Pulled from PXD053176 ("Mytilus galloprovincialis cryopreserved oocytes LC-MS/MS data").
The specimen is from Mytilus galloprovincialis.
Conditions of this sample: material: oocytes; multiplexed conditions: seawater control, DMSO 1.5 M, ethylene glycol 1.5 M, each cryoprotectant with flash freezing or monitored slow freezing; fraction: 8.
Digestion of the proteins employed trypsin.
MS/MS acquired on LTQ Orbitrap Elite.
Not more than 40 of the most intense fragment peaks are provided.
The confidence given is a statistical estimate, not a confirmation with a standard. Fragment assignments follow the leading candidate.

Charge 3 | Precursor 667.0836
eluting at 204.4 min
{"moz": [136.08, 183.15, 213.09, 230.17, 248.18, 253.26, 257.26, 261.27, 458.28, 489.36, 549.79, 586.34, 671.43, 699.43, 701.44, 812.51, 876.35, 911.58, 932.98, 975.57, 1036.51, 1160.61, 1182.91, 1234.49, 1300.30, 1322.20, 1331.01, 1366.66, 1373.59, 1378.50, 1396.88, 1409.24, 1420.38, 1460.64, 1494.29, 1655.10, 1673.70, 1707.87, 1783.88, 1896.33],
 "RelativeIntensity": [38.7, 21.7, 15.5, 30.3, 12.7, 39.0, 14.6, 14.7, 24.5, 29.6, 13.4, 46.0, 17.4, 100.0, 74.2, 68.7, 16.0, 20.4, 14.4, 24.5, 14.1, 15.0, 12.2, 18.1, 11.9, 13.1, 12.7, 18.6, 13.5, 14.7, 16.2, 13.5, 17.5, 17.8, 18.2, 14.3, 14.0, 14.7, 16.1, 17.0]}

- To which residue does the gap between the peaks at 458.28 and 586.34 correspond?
  The peaks are 128.06 apart, matching glutamine (Q) with residue mass 128.06.

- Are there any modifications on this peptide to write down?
  Yes, specifically a TMT 6/10/11-plex tag on the N-terminus and a TMT 6/10/11-plex tag on K13.

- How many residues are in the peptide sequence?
  A total of 13 residues.

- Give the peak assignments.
  - y2, 489.36
- y4, 701.44
- y6, 911.58
- b2, 458.28
- b3, 586.34
- b4, 699.43
- b5, 812.51
- b6, 975.57
- y10-NH3, 1396.88
- a4, 671.43
- int(PD), 213.09
- immonium Y, 136.08
- cleaved tag, 230.17

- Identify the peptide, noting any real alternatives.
  [TMT6plex]-LDQLIYIPLPDLK[TMT6plex] (prob. 99%)

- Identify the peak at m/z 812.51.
  The annotation at m/z 812.51 is b5, which stands for the first 5 residues (LDQLI), charge 1+.

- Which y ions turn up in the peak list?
  y2, y4 and y6.

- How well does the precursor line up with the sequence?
  Taking 667.0796 as the calculated m/z, the error equals +5.9 ppm.

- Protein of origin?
  Transitional endoplasmic reticulum ATPase (MGAL_10B073396, A0A8B6DJV9), residues 580 to 592.